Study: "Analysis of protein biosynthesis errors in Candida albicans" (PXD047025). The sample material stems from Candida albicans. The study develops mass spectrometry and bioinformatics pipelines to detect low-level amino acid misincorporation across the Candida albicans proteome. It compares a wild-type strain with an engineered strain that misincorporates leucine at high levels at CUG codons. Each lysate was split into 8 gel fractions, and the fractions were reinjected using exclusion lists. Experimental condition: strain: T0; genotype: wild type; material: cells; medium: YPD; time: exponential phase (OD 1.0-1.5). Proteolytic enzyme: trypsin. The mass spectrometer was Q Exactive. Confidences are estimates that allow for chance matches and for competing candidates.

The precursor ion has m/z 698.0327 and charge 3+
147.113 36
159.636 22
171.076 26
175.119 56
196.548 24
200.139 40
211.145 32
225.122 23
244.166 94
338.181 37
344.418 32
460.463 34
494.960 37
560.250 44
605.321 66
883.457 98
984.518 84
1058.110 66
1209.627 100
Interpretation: SKQANTPGVPQQTSFQVFK (low)
Marked peaks:
m/z 147.113: y(1)
m/z 984.518: y(8)
m/z 1209.627: y(10)
m/z 605.321: y(10) 2+
m/z 883.457: b(9)